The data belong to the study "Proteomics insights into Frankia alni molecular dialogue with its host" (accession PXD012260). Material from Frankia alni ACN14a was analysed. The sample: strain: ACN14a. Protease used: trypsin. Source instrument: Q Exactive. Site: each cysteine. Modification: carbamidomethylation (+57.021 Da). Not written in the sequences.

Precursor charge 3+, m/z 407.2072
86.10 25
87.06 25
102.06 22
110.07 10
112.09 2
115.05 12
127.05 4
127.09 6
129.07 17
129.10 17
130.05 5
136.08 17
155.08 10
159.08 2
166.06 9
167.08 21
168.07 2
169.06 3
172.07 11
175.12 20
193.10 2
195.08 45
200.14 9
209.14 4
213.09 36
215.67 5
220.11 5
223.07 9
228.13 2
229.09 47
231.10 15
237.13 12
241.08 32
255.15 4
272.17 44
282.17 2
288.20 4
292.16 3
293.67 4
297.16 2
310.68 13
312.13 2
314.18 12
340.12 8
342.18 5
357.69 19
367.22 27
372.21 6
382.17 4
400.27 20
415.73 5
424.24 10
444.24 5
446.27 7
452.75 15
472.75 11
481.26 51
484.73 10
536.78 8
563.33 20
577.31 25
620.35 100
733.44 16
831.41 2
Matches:
1) EEGGNLGYKPR	99%
Modifications: none | Molecular formula: C52H82N16O18 | Monoisotopic mass: 1218.5993 Da | From protein: Glutamine synthetase (glnA, Q0RFE4) | Order taken from the database: none
Ion assignments:
m/z 175.12: y1
m/z 272.17: y2
m/z 400.27: y3
m/z 563.33: y4
m/z 282.17: y4²⁺
m/z 620.35: y5
m/z 310.68: y5²⁺
m/z 733.44: y6
m/z 367.22: y6²⁺
m/z 424.24: y7²⁺
m/z 452.75: y8²⁺
m/z 481.26: y9²⁺
m/z 255.15: y2-NH3
m/z 415.73: y7-NH3²⁺
m/z 444.24: y8-NH3²⁺
m/z 472.75: y9-NH3²⁺
m/z 536.78: y10-H2O²⁺
m/z 241.08: b2-H2O
m/z 102.06: a1
m/z 231.10: a2
m/z 115.05: internal GG
m/z 172.07: internal GN
m/z 200.14: internal NL-CO
m/z 228.13: internal NL
m/z 229.09: internal GGN
m/z 292.16: internal YK
m/z 86.10: Imm-L/I
m/z 87.06: Imm-N
m/z 112.09: Imm-R-NH3
m/z 136.08: Imm-Y